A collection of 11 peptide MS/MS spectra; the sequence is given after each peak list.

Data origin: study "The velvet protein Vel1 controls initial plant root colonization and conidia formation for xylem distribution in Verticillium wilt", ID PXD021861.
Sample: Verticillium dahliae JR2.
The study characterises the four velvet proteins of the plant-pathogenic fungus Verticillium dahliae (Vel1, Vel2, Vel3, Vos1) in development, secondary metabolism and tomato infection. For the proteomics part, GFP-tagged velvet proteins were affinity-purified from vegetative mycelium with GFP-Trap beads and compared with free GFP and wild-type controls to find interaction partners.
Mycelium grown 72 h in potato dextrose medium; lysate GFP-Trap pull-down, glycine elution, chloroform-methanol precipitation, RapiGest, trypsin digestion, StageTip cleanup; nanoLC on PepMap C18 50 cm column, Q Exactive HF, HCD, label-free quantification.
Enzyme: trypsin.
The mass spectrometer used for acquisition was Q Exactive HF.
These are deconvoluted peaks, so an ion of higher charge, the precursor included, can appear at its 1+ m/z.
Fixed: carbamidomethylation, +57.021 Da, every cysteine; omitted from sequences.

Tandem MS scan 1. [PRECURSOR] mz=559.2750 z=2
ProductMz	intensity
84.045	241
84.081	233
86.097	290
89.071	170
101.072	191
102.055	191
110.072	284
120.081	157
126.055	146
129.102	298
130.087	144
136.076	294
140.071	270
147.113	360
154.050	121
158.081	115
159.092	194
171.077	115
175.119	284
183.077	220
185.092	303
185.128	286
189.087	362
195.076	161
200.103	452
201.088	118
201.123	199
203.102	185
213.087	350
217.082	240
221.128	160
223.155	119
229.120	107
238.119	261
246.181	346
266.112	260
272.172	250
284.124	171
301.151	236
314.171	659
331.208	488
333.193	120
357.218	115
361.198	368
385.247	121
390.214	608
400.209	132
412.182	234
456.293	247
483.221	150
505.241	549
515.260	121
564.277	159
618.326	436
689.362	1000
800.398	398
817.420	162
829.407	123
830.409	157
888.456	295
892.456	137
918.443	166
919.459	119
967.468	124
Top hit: AQGSGGALDWR, 0.90
PTMs: none
Intensity explained: 15%
Fragment annotation:
175.119 y1+ +R
361.198 y2+ +W
918.443 y9+
200.103 b2+ +AQ
183.077 b2-NH3+
84.045 imm. Q-NH3
86.097 imm. L/I
101.072 imm. Q
159.092 imm. W

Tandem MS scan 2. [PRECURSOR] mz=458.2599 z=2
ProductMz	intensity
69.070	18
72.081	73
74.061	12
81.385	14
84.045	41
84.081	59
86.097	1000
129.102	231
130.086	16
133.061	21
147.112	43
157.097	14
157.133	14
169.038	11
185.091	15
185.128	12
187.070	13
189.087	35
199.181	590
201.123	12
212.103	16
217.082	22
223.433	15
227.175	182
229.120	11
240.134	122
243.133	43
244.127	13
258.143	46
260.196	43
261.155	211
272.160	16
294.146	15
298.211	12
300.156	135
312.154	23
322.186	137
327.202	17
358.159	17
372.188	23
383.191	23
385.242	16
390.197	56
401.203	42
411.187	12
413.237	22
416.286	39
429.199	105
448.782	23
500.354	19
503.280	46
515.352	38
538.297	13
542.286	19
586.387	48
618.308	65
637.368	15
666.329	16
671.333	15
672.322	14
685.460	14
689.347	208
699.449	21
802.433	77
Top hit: ILADLEKN, 0.99
PTMs: none
Intensity explained: 74%
Fragment annotation:
133.061 y1+ +N
261.155 y2+ +K
390.197 y3+ +E
503.280 y4+ +L
618.308 y5+ +D
689.347 y6+ +A
802.433 y7+ +L
227.175 b2+ +IL
298.211 b3+ +A
413.237 b4+ +D
244.127 y2-NH3+
372.188 y3-H2O+
671.333 y6-H2O+
672.322 y6-NH3+
199.181 a2+
385.242 a4+
157.133 LA-CO internal
185.128 LA internal
187.070 AD internal
201.123 DL-CO internal
229.120 DL internal
240.134 EK-H2O internal
243.133 LE internal
258.143 EK internal
300.156 LAD internal
358.159 DLE internal
429.199 ADLE internal
84.045 imm. E-H2O
84.081 imm. K-NH3
86.097 imm. L/I

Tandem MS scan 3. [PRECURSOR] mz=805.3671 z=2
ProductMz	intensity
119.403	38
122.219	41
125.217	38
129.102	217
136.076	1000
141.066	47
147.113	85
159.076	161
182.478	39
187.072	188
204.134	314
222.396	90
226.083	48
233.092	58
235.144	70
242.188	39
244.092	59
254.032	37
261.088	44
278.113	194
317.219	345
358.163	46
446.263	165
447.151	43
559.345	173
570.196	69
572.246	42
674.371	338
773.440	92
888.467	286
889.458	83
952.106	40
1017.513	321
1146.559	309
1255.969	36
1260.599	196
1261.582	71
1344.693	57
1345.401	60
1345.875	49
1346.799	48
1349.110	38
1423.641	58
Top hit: GEYNEEDVDLELGK, 0.99
PTMs: none
Intensity explained: 79%
Fragment annotation:
147.113 y1+ +K
204.134 y2+ +G
317.219 y3+ +L
446.263 y4+ +E
559.345 y5+ +L
674.371 y6+ +D
773.440 y7+ +V
888.467 y8+ +D
1017.513 y9+ +E
1146.559 y10+ +E
1260.599 y11+ +N
187.072 b2+ +GE
129.102 y1-H2O+
447.151 b4-NH3+
159.076 a2+
226.083 NE-H2O internal
244.092 NE internal
278.113 YN internal
358.163 DLE internal
136.076 imm. Y

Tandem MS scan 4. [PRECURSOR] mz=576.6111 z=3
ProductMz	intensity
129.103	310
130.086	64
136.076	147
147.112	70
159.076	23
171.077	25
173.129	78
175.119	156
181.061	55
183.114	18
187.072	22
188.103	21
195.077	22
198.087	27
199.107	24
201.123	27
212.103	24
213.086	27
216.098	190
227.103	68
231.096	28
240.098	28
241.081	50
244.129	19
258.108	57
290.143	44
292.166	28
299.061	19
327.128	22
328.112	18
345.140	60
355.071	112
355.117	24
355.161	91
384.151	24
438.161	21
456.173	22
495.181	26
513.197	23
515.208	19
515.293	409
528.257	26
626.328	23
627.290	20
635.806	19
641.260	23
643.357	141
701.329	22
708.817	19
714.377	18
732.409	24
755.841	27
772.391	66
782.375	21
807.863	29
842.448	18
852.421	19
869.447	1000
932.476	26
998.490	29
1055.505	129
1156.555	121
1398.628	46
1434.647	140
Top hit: ISQENTGEPEQPKDR, 0.99
PTMs: none
Intensity explained: 67%
Fragment annotation:
175.119 y1+ +R
290.143 y2+ +D
515.293 y4+ +PK
643.357 y5+ +Q
772.391 y6+ +E
869.447 y7+ +P
998.490 y8+ +E
1055.505 y9+ +G
528.257 y9++
1156.555 y10+ +T
635.806 y11++ +N
807.863 y14++ +SQE
201.123 b2+ +IS
626.328 y5-NH3+
852.421 y7-NH3+
627.290 y11-NH3++
755.841 y13-NH3++
183.114 b2-H2O+
173.129 a2+
159.076 TG internal
187.072 GE internal
188.103 SQ-CO internal
198.087 SQ-H2O internal
199.107 EP-CO internal
216.098 SQ internal
227.103 EP internal
240.098 QE-H2O internal
244.129 KD internal
258.108 QE internal
327.128 SQE-H2O internal
345.140 SQE internal
355.161 PEQ internal

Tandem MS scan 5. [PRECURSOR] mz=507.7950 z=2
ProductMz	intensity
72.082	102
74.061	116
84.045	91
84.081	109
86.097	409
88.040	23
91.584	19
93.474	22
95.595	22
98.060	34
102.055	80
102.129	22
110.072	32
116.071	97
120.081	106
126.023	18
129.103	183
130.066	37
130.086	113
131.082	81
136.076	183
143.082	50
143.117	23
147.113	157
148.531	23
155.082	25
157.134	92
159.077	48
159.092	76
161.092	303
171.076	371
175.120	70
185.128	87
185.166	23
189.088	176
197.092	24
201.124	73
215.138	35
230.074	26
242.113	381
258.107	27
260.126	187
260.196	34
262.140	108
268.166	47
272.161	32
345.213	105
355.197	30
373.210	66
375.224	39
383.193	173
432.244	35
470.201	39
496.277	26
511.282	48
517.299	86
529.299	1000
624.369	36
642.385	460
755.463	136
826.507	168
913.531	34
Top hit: TSAILPGLDK, 0.99
PTMs: none
Intensity explained: 78%
Fragment annotation:
147.113 y1+ +K
262.140 y2+ +D
375.224 y3+ +L
432.244 y4+ +G
529.299 y5+ +P
642.385 y6+ +L
755.463 y7+ +I
826.507 y8+ +A
913.531 y9+ +S
189.088 b2+ +TS
260.126 b3+ +A
373.210 b4+ +I
129.103 y1-H2O+
130.086 y1-NH3+
511.282 y5-H2O+
624.369 y6-H2O+
171.076 b2-H2O+
242.113 b3-H2O+
355.197 b4-H2O+
74.061 a1+
161.092 a2+
345.213 a4+
131.082 SA-CO internal
155.082 PG internal
157.134 AI-CO internal
159.077 SA internal
185.128 AI internal
268.166 LPG internal
272.161 SAI internal
383.193 PGLD internal
84.081 imm. K-NH3
86.097 imm. L/I
88.040 imm. D

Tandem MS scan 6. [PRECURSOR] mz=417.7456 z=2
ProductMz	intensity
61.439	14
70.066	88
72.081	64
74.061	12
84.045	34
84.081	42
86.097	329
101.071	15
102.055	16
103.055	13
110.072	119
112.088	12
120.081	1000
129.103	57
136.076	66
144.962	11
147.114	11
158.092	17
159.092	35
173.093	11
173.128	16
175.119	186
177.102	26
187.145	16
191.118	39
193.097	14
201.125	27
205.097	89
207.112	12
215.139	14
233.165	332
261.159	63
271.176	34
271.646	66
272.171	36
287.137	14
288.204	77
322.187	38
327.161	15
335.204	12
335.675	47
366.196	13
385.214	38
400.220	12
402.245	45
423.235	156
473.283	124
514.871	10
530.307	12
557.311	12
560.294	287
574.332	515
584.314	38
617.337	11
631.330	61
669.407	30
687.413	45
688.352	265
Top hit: FLTANLR, 0.99
PTMs: none
Intensity explained: 61%
Fragment annotation:
175.119 y1+ +R
288.204 y2+ +L
402.245 y3+ +N
473.283 y4+ +A
574.332 y5+ +T
687.413 y6+ +L
261.159 b2+ +FL
158.092 y1-NH3+
271.176 y2-NH3+
385.214 y3-NH3+
557.311 y5-NH3+
669.407 y6-H2O+
335.204 y6-H2O++
233.165 a2+
173.093 TA internal
187.145 LT-CO internal
215.139 LT internal
287.137 TAN internal
400.220 LTAN internal
74.061 imm. T
86.097 imm. L/I
112.088 imm. R-NH3
120.081 imm. F

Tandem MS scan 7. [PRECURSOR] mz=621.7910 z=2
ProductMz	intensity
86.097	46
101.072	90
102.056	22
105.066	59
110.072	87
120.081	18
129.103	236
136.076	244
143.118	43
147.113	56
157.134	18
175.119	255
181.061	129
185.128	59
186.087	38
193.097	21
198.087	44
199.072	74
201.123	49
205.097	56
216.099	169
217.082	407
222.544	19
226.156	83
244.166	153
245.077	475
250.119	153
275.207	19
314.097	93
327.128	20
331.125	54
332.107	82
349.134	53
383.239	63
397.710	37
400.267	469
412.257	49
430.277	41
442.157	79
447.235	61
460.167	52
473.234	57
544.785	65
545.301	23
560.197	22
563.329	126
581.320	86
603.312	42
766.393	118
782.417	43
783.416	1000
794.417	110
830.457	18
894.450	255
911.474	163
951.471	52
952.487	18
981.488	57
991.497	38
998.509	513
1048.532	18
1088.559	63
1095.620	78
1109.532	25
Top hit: DESQYGYPKR, 0.99
PTMs: none
Intensity explained: 67%
Fragment annotation:
175.119 y1+ +R
400.267 y3+ +PK
563.329 y4+ +Y
783.416 y6+ +YG
911.474 y7+ +Q
998.509 y8+ +S
245.077 b2+ +DE
332.107 b3+ +S
460.167 b4+ +Q
383.239 y3-NH3+
766.393 y6-NH3+
894.450 y7-NH3+
981.488 y8-NH3+
1109.532 y9-H2O+
314.097 b3-H2O+
442.157 b4-H2O+
217.082 a2+
198.087 SQ-H2O internal
216.099 SQ internal
226.156 PK internal
101.072 imm. Q
102.056 imm. E
136.076 imm. Y

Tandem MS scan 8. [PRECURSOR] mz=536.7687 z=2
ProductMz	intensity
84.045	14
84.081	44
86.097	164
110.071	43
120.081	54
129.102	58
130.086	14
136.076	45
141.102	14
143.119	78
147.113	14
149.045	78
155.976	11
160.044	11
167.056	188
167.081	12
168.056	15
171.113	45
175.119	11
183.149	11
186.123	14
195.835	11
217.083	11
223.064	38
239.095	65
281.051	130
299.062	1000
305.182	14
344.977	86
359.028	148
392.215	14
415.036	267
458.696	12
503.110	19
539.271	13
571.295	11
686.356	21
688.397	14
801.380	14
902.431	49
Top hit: VATDFFSSAK, 0.90
PTMs: none
Intensity explained: 15%
Fragment annotation:
147.113 y1+ +K
305.182 y3+ +SA
392.215 y4+ +S
686.356 y6+ +FF
801.380 y7+ +D
902.431 y8+ +T
171.113 b2+ +VA
129.102 y1-H2O+
130.086 y1-NH3+
143.119 a2+
84.081 imm. K-NH3
120.081 imm. F

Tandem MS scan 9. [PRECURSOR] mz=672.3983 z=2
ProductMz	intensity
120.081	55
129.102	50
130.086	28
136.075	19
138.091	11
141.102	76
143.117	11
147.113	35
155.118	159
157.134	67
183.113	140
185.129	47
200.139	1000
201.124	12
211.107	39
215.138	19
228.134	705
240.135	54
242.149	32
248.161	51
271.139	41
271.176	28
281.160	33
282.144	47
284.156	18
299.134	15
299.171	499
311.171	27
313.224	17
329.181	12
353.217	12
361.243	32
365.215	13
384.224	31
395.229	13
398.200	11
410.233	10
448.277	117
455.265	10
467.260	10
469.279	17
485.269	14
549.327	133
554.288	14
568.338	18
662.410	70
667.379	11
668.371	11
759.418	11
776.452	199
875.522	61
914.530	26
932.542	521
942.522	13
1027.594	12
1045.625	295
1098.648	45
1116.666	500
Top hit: NIALGVNLTSLTK, 0.99
PTMs: none
Intensity explained: 89%
Fragment annotation:
147.113 y1+ +K
248.161 y2+ +T
361.243 y3+ +L
448.277 y4+ +S
549.327 y5+ +T
662.410 y6+ +L
776.452 y7+ +N
875.522 y8+ +V
932.542 y9+ +G
1045.625 y10+ +L
1116.666 y11+ +A
228.134 b2+ +NI
299.171 b3+ +A
469.279 b5+ +LG
129.102 y1-H2O+
130.086 y1-NH3+
914.530 y9-H2O+
1098.648 y11-H2O+
211.107 b2-NH3+
281.160 b3-H2O+
282.144 b3-NH3+
395.229 b4-NH3+
200.139 a2+
271.176 a3+
157.134 IA-CO internal
183.113 SL-H2O internal
185.129 IA internal
201.124 SL internal
215.138 LT internal
242.149 ALG internal
271.139 GVN internal
311.171 NLT-H2O internal
329.181 NLT internal
384.224 LGVN internal

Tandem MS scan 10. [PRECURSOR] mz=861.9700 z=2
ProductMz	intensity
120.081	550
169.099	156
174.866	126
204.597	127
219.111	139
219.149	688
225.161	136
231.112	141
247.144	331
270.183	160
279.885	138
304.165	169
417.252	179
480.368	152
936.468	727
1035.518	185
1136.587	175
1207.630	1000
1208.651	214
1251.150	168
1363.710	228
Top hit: FVLGVATVGDLEEFVK, 0.90
PTMs: none
Intensity explained: 69%
Fragment annotation:
936.468 y8+
1136.587 y10+ +TV
1207.630 y11+ +A
1363.710 y13+ +GV
247.144 b2+ +FV
417.252 b4+ +LG
219.149 a2+
270.183 VLG internal
120.081 imm. F

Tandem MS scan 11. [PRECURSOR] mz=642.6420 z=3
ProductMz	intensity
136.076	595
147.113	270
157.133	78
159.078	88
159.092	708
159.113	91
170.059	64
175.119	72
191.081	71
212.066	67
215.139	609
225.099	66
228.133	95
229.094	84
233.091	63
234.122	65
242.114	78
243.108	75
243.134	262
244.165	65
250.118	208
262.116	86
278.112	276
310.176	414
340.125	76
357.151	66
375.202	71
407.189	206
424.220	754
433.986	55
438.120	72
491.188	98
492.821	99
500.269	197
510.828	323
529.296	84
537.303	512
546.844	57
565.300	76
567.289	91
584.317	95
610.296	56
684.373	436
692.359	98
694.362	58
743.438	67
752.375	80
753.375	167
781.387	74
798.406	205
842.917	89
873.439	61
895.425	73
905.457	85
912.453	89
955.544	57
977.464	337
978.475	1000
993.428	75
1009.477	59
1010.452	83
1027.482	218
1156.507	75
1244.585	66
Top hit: VKQNNWEDNNFINYK, 0.99
PTMs: none
Intensity explained: 57%
Fragment annotation:
147.113 y1+ +K
310.176 y2+ +Y
424.220 y3+ +N
537.303 y4+ +I
684.373 y5+ +F
798.406 y6+ +N
912.453 y7+ +N
1027.482 y8+ +D
1156.507 y9+ +E
584.317 b5+
407.189 y3-NH3+
781.387 y6-NH3+
895.425 y7-NH3+
1009.477 y8-H2O+
1010.452 y8-NH3+
567.289 b5-NH3+
752.375 b6-H2O+
753.375 b6-NH3+
228.133 IN internal
229.094 NN internal
234.122 NF-CO internal
243.108 QN internal
250.118 NY-CO internal
262.116 NF internal
278.112 NY internal
357.151 QNN internal
375.202 NFI internal
491.188 DNNF internal
136.076 imm. Y
159.092 imm. W